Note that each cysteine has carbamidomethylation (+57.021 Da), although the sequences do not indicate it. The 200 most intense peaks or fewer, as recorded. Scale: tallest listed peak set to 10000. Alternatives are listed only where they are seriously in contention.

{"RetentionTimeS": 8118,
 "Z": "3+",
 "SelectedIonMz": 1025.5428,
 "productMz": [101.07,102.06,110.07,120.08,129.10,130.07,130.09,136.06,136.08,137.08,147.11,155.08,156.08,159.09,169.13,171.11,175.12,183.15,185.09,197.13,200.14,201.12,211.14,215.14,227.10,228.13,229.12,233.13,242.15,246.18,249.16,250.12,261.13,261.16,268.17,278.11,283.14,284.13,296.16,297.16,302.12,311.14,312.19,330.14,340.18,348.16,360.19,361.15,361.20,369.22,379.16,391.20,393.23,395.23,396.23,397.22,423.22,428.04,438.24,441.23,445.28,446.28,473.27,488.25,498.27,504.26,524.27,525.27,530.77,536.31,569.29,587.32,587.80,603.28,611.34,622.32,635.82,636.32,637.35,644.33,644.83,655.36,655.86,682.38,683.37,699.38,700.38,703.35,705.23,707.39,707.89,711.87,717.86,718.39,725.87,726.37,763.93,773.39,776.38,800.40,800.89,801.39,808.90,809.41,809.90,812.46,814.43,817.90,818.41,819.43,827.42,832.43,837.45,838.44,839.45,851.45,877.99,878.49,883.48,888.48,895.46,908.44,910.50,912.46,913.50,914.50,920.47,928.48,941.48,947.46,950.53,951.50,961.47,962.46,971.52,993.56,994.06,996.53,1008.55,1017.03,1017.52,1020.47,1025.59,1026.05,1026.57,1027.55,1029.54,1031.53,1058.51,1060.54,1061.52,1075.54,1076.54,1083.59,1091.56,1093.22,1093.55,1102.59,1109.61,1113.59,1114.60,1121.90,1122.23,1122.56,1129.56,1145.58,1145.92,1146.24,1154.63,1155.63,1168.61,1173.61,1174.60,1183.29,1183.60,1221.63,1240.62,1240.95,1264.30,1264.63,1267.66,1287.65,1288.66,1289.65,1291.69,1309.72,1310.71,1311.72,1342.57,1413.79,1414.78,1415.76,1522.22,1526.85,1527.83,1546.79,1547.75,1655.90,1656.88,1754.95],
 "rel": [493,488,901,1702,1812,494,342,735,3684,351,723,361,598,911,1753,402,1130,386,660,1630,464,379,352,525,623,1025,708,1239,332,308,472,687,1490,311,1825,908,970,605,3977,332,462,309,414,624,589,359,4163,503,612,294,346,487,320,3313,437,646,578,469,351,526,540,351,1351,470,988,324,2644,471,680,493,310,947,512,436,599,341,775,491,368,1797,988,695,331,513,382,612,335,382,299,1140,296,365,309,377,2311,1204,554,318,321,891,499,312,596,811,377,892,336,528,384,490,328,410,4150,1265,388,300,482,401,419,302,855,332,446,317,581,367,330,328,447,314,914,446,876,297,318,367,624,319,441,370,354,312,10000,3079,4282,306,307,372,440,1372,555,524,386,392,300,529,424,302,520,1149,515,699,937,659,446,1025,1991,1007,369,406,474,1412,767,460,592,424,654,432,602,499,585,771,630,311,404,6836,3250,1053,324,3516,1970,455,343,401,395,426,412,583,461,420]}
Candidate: M(+15.99)LVQDKTEVLNYTTIPVYLPEITIGAH - firm
Modified residues: oxidation on M1
Formula: C140H224N32O43S
Precursor error: +0.6 ppm
Intensity explained: 42%
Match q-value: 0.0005
Protein match: NADH dehydrogenase [ubiquinone] 1 alpha subcomplex subunit 10, mitochondrial (Ndufa10, Q99LC3)
Precursor neutral mass: 3073.607 Da
Peptide ends: one end was not made by the enzyme
Order not shown by the fragments: M1-L2, K6-T7, T14-I15, P16-V17, P20-E21, G25-A26
Peaks accounted for: 101.07: immonium Q, 102.06: immonium E, 110.07: immonium H, 136.08: immonium Y, 137.08: immonium Y iso1, 156.08: y1, 171.11: internal IG, 183.15: internal IP-CO, 197.13: b2-CH4SO, 200.14: internal VQ-CO, 201.12: internal EV-CO, 211.14: internal IP, 215.14: internal TI, 227.10: internal PE, 228.13: internal VQ, 229.12: internal EV, 233.13: a2, 242.15: internal IGA, 250.12: internal NY-CO, 261.13: b2, 278.11: internal NY, 284.13: y3, 312.19: internal TIP, 340.18: internal LPE, 360.19: b3, 361.15: internal NYT-H2O, 361.20: b3 iso1, 379.16: internal NYT, 391.20: internal LNY, 397.22: y4, 441.23: internal PEIT, 473.27: internal IPVY, 488.25: b4, 498.27: y5, 530.77: b9^2+, 587.32: b10^2+, 603.28: b5, 611.34: y6, 635.82: b11-NH3^2+, 644.33: b11^2+, 644.83: b11^2+ iso1, 655.36: y12^2+, 655.86: y12^2+ iso1, 725.87: b12^2+, 726.37: b12^2+ iso1, 776.38: b13^2+, 814.43: b7-H2O, 817.90: b14-H2O^2+, 818.41: b14-NH3^2+, 819.43: y8-H2O, 832.43: b7, 837.45: y8, 838.44: y8 iso1, 839.45: y8 iso2, 950.53: y9, 951.50: y17^2+, 961.47: b8, 962.46: b8 iso1, 1060.54: b9, 1113.59: y10, 1114.60: y10 iso1, 1155.63: b10-H2O, 1173.61: b10, 1287.65: b11, 1288.66: b11 iso1, 1289.65: b11 iso2, 1291.69: y12-H2O, 1309.72: y12, 1310.71: y12 iso1, 1311.72: y12 iso2, 1415.76: b25-H2O^2+

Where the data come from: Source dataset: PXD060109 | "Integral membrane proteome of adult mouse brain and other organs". Biological source: Mus musculus. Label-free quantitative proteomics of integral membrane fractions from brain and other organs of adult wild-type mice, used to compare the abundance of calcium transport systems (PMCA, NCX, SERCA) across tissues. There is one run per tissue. Recorded for this sample: genotype: wild type; material: heart; extract: integral membrane fraction (carbonate-extracted); time: adult. Proteolysis: trypsin.